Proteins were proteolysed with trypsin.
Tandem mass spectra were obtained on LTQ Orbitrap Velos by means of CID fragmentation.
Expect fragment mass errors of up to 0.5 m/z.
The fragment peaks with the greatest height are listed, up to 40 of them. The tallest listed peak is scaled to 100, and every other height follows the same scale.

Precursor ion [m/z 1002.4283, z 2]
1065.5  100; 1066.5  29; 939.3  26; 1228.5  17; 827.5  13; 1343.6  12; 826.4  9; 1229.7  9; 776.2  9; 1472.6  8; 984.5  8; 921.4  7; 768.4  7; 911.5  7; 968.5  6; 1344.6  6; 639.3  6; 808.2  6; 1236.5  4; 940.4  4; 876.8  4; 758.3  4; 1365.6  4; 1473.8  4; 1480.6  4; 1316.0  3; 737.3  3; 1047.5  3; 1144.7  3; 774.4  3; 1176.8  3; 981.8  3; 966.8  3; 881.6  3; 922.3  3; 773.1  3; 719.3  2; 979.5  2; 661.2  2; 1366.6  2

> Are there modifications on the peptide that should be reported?
No.

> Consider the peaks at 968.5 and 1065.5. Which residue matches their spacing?
Gap of 97.0 observed, consistent with residue mass 97.1 for proline (P).

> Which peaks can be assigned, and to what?
| m/z | ion |
|---|---|
| 639.3 | y4 |
| 768.4 | y5 |
| 968.5 | y7 |
| 1065.5 | y8 |
| 1228.5 | y9 |
| 1343.6 | y10 |
| 1472.6 | y11 |
| 661.2 | b6 |
| 776.2 | b7 |
| 939.3 | b8 |
| 1236.5 | b11 |
| 1365.6 | b12 |
| 1480.6 | b13 |
| 1047.5 | y8-H2O |
| 758.3 | b7-H2O |
| 921.4 | b8-H2O |
| 911.5 | a8 |
| 922.3 | b8-H2O 13C |
| 940.4 | b8 13C |
| 1066.5 | y8 13C |
| 1229.7 | y9 13C |
| 1344.6 | y10 13C |
| 1366.6 | b12 13C |
| 1473.8 | y11 13C |

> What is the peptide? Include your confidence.
ISDSEEDYPSLEDYWR
Estimated confidence: very high, 99%

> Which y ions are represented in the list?
y4, y5, y7, y8, y9, y10 and y11.

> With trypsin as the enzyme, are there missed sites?
No.

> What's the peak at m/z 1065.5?
At m/z 1065.5 the ion is y8, which denotes the last 8 residues (PSLEDYWR), charge 1+.

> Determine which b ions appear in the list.
b6, b7, b8, b11, b12 and b13.